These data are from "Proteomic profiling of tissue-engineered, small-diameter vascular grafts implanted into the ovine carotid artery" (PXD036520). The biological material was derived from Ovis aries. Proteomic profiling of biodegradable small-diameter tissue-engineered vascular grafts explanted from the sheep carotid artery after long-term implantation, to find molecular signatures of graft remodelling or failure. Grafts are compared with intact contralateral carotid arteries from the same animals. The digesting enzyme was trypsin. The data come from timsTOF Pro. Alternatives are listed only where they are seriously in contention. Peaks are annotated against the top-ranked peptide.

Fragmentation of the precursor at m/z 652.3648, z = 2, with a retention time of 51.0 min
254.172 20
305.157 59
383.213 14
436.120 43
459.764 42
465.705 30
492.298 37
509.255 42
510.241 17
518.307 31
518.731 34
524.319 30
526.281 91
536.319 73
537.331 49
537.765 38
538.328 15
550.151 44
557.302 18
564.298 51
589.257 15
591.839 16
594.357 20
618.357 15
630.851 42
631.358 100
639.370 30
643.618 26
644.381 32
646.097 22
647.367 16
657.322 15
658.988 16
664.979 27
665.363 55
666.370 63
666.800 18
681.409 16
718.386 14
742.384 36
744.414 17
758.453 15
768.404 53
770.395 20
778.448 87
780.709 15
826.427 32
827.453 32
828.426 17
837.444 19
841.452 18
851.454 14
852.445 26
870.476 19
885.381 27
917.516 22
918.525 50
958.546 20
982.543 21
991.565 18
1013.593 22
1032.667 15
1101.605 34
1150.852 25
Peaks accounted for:
* 536.319 = y4
* 665.363 = y5 +E
* 778.448 = y6 +L
* 524.319 = y8 2+ +IR
* 526.281 = b4
* 639.370 = b5 +L
* 768.404 = b6 +E
* 982.543 = b8 +TL
* 305.157 = y2-NH3
* 518.307 = y4-H2O
* 917.516 = y7-NH3
* 509.255 = b4-NH3
* 851.454 = b7-H2O
Rank 1: C(+39.99)LIRLETLFR
Posterior probability: 0.75